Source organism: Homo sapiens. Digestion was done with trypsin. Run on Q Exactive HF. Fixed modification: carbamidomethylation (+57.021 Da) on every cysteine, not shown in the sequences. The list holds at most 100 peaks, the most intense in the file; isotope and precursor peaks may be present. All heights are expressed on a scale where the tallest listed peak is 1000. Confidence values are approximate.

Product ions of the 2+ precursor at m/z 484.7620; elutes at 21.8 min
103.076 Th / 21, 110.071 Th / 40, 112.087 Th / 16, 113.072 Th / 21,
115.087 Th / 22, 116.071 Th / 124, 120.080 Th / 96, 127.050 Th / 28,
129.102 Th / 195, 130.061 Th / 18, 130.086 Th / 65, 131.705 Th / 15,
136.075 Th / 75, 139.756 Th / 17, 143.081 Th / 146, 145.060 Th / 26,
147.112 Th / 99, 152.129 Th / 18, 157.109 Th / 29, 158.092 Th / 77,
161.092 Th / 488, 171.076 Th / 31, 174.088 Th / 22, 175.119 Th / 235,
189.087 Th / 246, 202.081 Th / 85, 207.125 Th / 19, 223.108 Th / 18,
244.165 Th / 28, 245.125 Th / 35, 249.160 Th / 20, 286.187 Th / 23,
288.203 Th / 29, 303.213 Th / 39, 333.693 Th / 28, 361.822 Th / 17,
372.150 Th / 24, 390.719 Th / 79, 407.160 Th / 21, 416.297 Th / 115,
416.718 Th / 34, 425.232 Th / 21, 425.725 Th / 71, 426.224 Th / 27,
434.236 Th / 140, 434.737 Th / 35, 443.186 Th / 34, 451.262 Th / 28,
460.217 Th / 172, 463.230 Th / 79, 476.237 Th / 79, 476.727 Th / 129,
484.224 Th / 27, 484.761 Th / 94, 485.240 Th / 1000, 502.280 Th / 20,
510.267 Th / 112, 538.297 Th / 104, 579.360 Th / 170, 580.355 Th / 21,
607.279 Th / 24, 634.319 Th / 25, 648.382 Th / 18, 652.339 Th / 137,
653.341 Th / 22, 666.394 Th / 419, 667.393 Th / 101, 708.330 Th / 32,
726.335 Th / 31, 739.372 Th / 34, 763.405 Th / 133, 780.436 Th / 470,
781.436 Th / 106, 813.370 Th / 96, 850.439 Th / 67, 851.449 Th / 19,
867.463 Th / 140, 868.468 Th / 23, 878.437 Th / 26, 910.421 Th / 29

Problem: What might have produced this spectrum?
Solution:
1. TSNSYLRK (confidence 99%)

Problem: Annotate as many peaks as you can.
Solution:
immonium R-NH3	112.087
y1-H2O	129.102
y1-NH3	130.086
immonium Y	136.075
y1	147.112
a2	161.092
b2-H2O	171.076
internal SN-CO	174.088
b2	189.087
internal SN	202.081
y2-NH3	286.187
y2	303.213
y5^2	333.693
b4-H2O	372.150
y6^2	390.719
y3	416.297
y7-H2O^2	425.232
y7-NH3^2	425.725
y7-NH3^2 iso1	426.224
y7^2	434.236
y7^2 iso1	434.737
precursor^2	484.761
y4	579.360
y5-H2O	648.382
y5	666.394
y5 iso1	667.393
y6-NH3	763.405
y6	780.436
y6 iso1	781.436
y7-NH3	850.439
y7-NH3 iso1	851.449
y7	867.463
y7 iso1	868.468
Further peaks fit a co-eluting peptide: RSTDFTSR, 2+, precursor 485.24. Ions: y1 175.119, b4 460.217, y4 510.267, b5 607.279, b6 708.330, y6 726.335, y7 813.370